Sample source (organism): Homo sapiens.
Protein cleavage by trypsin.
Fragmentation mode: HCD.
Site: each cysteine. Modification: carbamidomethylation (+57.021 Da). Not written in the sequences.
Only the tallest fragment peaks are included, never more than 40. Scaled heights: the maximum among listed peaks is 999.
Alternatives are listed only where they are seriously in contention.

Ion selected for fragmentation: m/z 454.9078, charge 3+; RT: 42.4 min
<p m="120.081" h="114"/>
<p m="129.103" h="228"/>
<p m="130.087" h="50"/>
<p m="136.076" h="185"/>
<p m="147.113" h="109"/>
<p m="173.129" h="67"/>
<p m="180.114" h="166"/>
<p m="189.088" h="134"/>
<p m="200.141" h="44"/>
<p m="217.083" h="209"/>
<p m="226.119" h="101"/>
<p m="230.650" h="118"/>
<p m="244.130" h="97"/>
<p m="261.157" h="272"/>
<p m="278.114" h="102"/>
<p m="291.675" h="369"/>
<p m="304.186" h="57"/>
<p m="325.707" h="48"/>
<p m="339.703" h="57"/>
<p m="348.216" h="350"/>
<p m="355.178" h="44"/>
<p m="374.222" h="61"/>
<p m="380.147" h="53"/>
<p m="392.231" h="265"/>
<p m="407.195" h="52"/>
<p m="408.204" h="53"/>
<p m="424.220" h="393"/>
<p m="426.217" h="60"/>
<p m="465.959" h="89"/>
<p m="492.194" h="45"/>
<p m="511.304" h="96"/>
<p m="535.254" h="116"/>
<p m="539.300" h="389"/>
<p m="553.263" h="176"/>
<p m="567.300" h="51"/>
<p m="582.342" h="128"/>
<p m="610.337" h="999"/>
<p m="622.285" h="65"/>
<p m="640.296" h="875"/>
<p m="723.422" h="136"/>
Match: (+42.01)-ALHFVISEYNK
Confidence: almost certain
Bonds covered: 6 of 10 | Observed mass: 1361.702 Da
Peak labels: y(1) (147.113); y(2) (261.157); y(3) (424.220); y(4) (553.263); y(5) (640.296); b(5) (610.337); b(6) (723.422); y(1)-H2O (129.103); y(1)-NH3 (130.087); y(2)-NH3 (244.130); y(3)-NH3 (407.195); y(4)-H2O (535.254); y(5)-H2O (622.285); a(5) (582.342); int. SE-CO (189.088); int. SE (217.083); int. YN (278.114); int. SEY (380.147); F immonium (120.081); Y immonium (136.076)